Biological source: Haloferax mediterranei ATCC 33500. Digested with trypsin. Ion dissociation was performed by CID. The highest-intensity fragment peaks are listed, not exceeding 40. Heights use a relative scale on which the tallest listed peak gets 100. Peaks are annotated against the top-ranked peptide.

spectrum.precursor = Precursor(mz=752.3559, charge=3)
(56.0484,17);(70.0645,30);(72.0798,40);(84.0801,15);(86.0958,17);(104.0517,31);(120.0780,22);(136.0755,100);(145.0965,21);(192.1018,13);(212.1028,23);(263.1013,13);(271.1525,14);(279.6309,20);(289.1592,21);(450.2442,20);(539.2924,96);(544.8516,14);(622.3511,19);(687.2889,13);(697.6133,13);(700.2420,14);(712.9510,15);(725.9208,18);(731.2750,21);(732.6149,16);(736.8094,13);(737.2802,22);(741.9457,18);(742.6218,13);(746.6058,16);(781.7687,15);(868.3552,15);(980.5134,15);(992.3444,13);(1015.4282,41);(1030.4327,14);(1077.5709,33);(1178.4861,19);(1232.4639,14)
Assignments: 70.06 immonium P, 72.08 immonium V, 84.08 immonium K-NH3, 86.10 immonium L/I, 104.05 immonium M, 120.08 immonium F, 136.08 immonium Y, 212.10 internal PGG, 263.10 internal DF, 450.24 b4, 539.29 y11^2, 622.35 y6, 868.36 b8, 980.51 y10, 1015.43 b9, 1077.57 y11, 1178.49 b10
Best hit: VNHVMN(+0.98)GDFYPGGMLGGVVYK
Assignment confidence: 85%
Could also be: something unlisted (15%)
Calculated monoisotopic mass: 2254.0551 Da
Matched intensity: 60%
Bonds covered: 6 of 20
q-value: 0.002
From protein: Membrane protein (aniA, I3R6M2)
Position in protein: 346-366
Organism: Haloferax mediterranei
Neutral mass: 2254.046 Da
Residues the ladder does not order: V1-V4, M5-D8, G12-L15, G16-K21